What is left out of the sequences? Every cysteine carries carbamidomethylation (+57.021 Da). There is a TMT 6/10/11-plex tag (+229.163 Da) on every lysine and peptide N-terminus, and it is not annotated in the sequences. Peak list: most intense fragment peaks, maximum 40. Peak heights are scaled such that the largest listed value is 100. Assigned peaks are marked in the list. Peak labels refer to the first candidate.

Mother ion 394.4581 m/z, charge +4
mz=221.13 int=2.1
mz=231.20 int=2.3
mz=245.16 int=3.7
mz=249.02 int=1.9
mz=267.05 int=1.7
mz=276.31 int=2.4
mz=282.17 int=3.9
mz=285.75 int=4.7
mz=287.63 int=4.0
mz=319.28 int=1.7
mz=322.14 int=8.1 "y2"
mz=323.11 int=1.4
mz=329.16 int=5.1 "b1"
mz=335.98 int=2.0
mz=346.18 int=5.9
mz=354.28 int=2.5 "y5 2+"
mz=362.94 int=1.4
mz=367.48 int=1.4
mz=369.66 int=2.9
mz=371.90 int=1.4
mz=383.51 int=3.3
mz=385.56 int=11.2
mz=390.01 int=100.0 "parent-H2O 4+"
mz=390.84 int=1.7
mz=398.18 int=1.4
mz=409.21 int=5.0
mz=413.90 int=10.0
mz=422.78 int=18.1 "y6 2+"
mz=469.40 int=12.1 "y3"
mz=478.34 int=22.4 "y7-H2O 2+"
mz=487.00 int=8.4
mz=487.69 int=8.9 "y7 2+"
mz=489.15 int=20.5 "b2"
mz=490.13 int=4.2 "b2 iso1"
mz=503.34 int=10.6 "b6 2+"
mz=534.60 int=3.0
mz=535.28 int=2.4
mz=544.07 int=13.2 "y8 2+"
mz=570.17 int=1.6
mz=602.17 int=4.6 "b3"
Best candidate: VCIEHHTFFR 99%
Monoisotopic mass: 1573.8027 Da
Matched intensity: 71%
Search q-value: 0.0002
Source protein: Band 4.1-like protein 1 (Epb41l1, Q9Z2H5)
Protein positions: 366-375
Taxon: Mus musculus
Measured neutral mass: 1573.803 Da

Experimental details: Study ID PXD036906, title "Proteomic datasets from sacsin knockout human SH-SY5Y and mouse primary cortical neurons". Source species: Mus musculus. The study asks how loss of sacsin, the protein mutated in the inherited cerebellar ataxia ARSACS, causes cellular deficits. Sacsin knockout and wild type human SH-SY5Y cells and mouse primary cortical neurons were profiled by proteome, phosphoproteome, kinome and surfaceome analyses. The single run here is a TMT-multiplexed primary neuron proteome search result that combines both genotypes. Digestion protease: trypsin. Fragmentation = CID. Expect fragment mass errors of up to 0.5 m/z.